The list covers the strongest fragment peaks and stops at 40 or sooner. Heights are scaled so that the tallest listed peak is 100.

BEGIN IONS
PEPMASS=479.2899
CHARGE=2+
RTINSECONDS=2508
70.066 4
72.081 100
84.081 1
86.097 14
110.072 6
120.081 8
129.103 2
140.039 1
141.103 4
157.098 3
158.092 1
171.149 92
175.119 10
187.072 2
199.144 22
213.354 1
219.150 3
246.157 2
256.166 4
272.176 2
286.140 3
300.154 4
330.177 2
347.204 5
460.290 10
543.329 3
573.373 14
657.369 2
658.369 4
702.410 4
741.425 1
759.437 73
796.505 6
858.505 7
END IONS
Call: VVGELLTAR
Estimated confidence: 99%
Modifications: none
Elemental formula: C42H76N12O13
Calculated monoisotopic mass: 956.5655 Da
Precursor mass error: -0.2 ppm
Bond coverage: 8 of 8
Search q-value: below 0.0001
Observed mass: 956.565 Da
Stretches of unproven order: none
Identified fragments:
| m/z | ion |
|---|---|
| 72.081 | immonium V |
| 86.097 | immonium L/I |
| 129.103 | VG-CO internal |
| 157.098 | VG internal |
| 158.092 | y1-NH3+ |
| 171.149 | a2+ |
| 175.119 | y1+ |
| 187.072 | GE internal |
| 199.144 | b2+ |
| 246.157 | y2+ |
| 256.166 | b3+ |
| 286.140 | VGE internal |
| 300.154 | GEL internal |
| 330.177 | y3-NH3+ |
| 347.204 | y3+ |
| 460.290 | y4+ |
| 573.373 | y5+ |
| 702.410 | y6+ |
| 741.425 | y7-H2O+ |
| 759.437 | y7+ |
| 858.505 | y8+ |

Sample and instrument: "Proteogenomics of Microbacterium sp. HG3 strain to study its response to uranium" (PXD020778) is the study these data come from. Origin (species): Microbacterium sp. The sample: strain: HG3. The digest was prepared with trypsin. Run on Q Exactive HF.